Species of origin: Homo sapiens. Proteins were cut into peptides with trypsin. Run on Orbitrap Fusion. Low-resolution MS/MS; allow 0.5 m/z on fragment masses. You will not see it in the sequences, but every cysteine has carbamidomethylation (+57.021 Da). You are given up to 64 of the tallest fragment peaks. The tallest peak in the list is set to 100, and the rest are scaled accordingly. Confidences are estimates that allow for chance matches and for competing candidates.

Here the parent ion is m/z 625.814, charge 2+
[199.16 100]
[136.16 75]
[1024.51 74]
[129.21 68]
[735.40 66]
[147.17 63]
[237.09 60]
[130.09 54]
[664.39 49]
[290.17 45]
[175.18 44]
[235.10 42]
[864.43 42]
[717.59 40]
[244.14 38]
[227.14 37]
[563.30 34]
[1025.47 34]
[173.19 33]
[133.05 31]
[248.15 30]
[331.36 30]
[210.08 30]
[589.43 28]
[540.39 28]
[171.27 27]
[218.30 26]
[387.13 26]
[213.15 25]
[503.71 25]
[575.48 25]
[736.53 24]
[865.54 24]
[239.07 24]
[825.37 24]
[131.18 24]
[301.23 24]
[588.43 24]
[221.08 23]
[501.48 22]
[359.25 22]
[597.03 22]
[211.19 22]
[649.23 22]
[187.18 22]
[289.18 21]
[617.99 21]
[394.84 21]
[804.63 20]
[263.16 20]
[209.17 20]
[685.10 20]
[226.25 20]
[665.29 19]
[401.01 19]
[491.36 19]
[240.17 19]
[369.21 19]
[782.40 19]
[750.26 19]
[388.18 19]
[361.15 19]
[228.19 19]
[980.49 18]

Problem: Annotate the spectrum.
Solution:
199.16: a2
1024.51: y11
129.21: y1-H2O
147.17: y1
864.43: y10
227.14: b2
1025.47: y11 isotope
540.39: y6
218.30: y2
387.13: b3
865.54: y10 isotope
359.25: a3
209.17: b2-H2O
369.21: y4-NH3 or b3-H2O
750.26: b8-H2O

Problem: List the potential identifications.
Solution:
#1 EPCGPLGGPAPAK (99%)

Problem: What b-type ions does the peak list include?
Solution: b2 and b3.

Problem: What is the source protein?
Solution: SKI family transcriptional corepressor 1 (SKOR1, P84550), residues 760 to 772.

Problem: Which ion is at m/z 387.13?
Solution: m/z 387.13, ion b3, the first 3 residues (EPC), charge 1+.

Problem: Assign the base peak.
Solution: Peak m/z 199.16 -> a2: the first 2 residues (EP), charge 1+, minus CO.